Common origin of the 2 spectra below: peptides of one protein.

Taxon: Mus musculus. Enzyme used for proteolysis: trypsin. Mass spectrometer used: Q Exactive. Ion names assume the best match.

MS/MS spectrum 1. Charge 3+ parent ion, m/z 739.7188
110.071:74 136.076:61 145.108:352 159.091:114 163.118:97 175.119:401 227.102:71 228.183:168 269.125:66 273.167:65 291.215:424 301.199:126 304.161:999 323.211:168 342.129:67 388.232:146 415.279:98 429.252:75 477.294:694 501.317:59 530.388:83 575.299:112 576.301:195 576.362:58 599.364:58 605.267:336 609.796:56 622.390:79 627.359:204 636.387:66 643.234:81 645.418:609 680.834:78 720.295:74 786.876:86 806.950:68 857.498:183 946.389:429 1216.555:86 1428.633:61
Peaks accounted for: {"145.108": "tag ion", "159.091": "immonium W", "175.119": "y1", "227.102": "internal PE", "304.161": "y2", "323.211": "b3^2", "342.129": "internal PED", "388.232": "internal K(itraq4)D", "415.279": "internal AAK(itraq4)", "429.252": "b5^2", "530.388": "b2", "605.267": "y4", "609.796": "y8^2", "627.359": "internal PDAAK(itraq4)", "636.387": "b8^2", "643.234": "internal PEDWD", "645.418": "b3", "680.834": "y10^2", "720.295": "y5", "786.876": "y12^2", "806.950": "b11^2", "857.498": "b5", "946.389": "y7"}
ID: (itraq4)-IK(itraq4)DPDAAK(itraq4)PEDWDER [0.99]

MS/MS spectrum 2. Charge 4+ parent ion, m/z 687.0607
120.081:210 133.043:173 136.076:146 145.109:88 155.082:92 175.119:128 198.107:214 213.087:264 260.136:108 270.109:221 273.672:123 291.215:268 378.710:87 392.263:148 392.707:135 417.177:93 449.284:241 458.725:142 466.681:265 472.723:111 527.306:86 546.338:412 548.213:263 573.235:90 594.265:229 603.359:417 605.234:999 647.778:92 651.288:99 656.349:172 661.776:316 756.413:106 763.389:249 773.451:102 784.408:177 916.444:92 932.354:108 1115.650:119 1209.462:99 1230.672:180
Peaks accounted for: {"120.081": "immonium F", "133.043": "immonium C(cam)", "136.076": "immonium Y", "145.109": "tag ion", "155.082": "internal GP", "213.087": "internal PD", "260.136": "b1", "270.109": "internal GPD", "273.672": "y4^2", "291.215": "y1", "392.263": "y2", "417.177": "internal FGPD", "449.284": "y3", "466.681": "b7^2", "546.338": "y4", "548.213": "b8^2", "603.359": "y5", "605.234": "b9^2", "661.776": "b10^2", "763.389": "y6", "932.354": "b7", "1209.462": "b9"}
ID: (itraq4)-DM(ox)HGDSEYNIMFGPDIC(cam)GPGTK(itraq4) [0.99]

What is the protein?
Calreticulin (Calr, P14211).

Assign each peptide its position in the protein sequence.
DMHGDSEYNIMFGPDICGPGTK (121-142), IKDPDAAKPEDWDER (208-222).

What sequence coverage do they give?
37 of 416 amino acid residues (9%).